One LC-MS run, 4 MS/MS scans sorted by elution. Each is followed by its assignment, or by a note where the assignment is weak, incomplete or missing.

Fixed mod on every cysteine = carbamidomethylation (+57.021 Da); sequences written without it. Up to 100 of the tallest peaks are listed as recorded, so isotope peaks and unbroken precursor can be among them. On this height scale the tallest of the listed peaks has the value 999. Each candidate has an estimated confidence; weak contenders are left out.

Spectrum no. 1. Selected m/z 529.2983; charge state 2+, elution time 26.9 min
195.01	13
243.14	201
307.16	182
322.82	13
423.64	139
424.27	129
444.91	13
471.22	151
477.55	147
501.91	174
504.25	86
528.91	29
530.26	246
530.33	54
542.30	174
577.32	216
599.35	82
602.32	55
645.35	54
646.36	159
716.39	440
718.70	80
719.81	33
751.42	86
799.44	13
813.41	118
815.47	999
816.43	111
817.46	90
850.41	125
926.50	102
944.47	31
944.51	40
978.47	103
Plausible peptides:
* LEVAN[+0.9840]GNLVK | leaning
* LEVANGN[+0.9840]LVK | doubtful
Observed mass: 1056.582 Da
Assignments (best match): 645.35 (y6) | 716.39 (y7) | 815.47 (y8) | 944.51 (y9) | 243.14 (b2) | 926.50 (y9-H2O)

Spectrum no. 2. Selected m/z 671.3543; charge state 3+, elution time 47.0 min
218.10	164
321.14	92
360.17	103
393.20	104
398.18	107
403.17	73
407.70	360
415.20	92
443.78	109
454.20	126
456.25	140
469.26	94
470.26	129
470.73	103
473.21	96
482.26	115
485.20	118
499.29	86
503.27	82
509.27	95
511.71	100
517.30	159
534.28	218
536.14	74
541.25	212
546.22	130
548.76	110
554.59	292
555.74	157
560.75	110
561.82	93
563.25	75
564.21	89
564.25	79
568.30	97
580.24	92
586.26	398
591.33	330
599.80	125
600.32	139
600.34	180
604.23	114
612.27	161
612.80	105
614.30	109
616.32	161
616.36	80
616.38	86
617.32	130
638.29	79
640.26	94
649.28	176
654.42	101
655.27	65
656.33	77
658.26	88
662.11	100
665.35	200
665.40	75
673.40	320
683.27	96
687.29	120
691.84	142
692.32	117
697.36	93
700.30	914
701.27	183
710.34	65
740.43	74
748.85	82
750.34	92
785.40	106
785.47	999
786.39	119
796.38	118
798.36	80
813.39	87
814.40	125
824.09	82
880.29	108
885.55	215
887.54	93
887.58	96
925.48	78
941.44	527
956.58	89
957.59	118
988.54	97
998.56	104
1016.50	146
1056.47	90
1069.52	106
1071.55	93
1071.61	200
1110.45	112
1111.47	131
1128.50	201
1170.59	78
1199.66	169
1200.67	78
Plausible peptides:
* RQEGDNIQN[+0.9840]AVLGVIAEGK | confident
Bonds covered: 9 of 18; Observed mass: 2011.041 Da; Order not fixed by the main ion series: R1-D5, V11-L12, I15-K19
Assignments: 517.30 (y5) | 616.36 (y6) | 673.40 (y7) | 885.55 (y9) | 956.58 (y10) | 1071.61 (y11) | 1199.66 (y12) | 600.34 (y12++) | 586.26 (b5) | 700.30 (b6) | 813.39 (b7) | 941.44 (b8) | 1056.47 (b9) | 564.25 (b10++) | 499.29 (y5-H2O) | 591.33 (y12-H2O++) | 454.20 (b4-NH3) | 683.27 (b6-NH3) | 398.18 (b7-H2O++) | 555.74 (b10-NH3++) | 785.40 (a7) | 665.35 (precursor-H2O+++) | 1200.67 (y12 M+1)

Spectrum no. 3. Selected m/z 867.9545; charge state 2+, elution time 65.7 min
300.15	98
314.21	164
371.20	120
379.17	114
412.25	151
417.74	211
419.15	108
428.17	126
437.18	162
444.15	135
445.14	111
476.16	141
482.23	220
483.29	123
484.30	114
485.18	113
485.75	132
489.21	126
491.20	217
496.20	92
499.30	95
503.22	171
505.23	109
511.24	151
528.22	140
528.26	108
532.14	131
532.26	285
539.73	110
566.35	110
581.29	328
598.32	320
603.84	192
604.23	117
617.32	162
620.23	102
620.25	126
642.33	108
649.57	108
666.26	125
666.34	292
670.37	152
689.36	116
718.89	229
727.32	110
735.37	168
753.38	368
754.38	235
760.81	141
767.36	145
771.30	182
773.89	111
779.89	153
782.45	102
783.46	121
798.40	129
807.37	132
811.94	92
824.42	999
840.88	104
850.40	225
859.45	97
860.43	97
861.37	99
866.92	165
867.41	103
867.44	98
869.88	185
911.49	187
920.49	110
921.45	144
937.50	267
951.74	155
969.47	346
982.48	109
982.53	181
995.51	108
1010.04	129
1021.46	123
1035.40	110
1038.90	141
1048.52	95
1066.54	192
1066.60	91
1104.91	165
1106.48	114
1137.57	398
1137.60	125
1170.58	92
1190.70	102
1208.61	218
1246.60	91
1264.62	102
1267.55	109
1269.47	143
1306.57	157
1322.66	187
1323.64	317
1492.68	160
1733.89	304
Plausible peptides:
* N[+0.9840]AIINAAELASYDQIK | fairly confident
* NAIIN[+0.9840]AAELASYDQIK | doubtful
Bonds covered: 9 of 15; Observed mass: 1733.894 Da; Order not fixed by the main ion series: N1-I3, Y12-K16
Assignments (best match): 666.34 (y5) | 753.38 (y6) | 824.42 (y7) | 937.50 (y8) | 1066.54 (y9) | 1137.57 (y10) | 1208.61 (y11) | 1322.66 (y12) | 300.15 (b3) | 598.32 (b6) | 798.40 (b8) | 982.53 (b10) | 735.37 (y6-H2O) | 1048.52 (y9-H2O) | 581.29 (b6-NH3) | 412.25 (internal AIIN) | 754.38 (y6 M+1)

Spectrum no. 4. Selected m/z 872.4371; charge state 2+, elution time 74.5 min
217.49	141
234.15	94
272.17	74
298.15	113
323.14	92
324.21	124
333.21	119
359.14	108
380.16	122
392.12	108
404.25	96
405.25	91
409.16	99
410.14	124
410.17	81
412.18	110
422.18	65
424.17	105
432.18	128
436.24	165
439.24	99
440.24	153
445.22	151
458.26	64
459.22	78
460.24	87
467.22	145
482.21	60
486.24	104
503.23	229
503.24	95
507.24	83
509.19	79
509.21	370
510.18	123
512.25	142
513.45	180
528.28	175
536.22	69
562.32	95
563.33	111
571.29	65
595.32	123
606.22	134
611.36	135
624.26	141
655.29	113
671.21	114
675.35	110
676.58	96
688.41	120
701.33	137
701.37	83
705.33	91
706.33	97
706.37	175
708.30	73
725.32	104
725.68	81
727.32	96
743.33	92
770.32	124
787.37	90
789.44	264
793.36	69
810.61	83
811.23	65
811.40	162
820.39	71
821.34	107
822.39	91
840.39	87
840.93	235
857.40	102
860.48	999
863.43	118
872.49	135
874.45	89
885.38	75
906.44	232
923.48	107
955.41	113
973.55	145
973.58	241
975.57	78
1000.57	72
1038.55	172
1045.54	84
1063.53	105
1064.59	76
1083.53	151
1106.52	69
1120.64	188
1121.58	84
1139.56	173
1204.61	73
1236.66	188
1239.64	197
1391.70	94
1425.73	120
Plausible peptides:
* N[+0.9840]FM[+15.9949]VDFLAGGLSAAVSK | fairly confident
Bonds covered: 10 of 16; Observed mass: 1742.860 Da; Order not fixed by the main ion series: N1-M3, G9-L11, S12-A13, S16-K17
Assignments: 234.15 (y2) | 333.21 (y3) | 404.25 (y4) | 562.32 (y6) | 789.44 (y9) | 860.48 (y10) | 973.58 (y11) | 1120.64 (y12) | 410.14 (b3) | 509.21 (b4) | 955.41 (b8) | 458.26 (y5-NH3) | 392.12 (b3-H2O) | 606.22 (b5-H2O) | 820.39 (b7-CH4SO) | 863.43 (precursor-H2O++)

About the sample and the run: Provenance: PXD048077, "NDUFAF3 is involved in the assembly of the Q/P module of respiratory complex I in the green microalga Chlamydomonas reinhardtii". The sample was obtained from Chlamydomonas reinhardtii. Sample details: material: purified mitochondria; extract: immunoprecipitation eluate. Digest: trypsin. Spectrometer: Q Exactive.